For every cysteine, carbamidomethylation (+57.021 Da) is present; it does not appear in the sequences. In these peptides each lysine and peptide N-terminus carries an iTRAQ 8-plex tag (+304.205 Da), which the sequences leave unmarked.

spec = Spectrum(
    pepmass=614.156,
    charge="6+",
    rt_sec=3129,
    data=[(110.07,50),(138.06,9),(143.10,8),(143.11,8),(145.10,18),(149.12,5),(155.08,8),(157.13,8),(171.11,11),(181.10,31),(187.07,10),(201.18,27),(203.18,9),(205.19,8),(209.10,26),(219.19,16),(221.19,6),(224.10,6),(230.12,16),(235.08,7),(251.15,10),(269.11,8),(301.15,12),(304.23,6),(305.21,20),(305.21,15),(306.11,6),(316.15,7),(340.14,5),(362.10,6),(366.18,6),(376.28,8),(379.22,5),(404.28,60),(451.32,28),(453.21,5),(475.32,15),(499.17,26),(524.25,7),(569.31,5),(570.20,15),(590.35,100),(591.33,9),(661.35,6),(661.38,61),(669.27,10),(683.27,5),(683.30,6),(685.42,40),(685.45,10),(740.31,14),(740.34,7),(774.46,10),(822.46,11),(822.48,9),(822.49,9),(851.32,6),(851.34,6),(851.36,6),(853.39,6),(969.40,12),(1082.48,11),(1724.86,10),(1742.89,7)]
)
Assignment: VADALTQAVAHMDDLPTAM(+15.99)SALSDLHAYK
Estimated confidence: fair
Other contenders: VADALTQAVAHM(+15.99)DDLPTAMSALSDLHAYK [speculative]
Precursor neutral mass: 3678.892 Da
Ions assigned (first sequence):
b3	590.35
b4	661.38
b1	404.28
imm(H)	110.07
y3	685.42
y1	451.32
int. AH	209.10
int. HMDD	499.17
int. TQ	230.12
whole tag	305.21
b2	475.32
int. TQA	301.15
int. AV	171.11
int. AD	187.07
b5	774.46
b14-H2O	1724.86
int. LH	251.15
y4	822.48
a1	376.28
int. HM	269.11
int. LSD	316.15
b14	1742.89
int. AM(+15.99)S	306.11
int. MDD	362.10
int. AHM	340.14
y7^2	569.31
int. SDLH	453.21

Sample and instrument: The specimen is from Felis catus. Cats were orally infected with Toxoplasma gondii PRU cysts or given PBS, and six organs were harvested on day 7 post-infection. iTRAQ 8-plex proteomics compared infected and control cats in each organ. Recorded for this sample: time: 7 days post-infection. Cleavage enzyme: trypsin. The peptides were measured on TripleTOF 5600.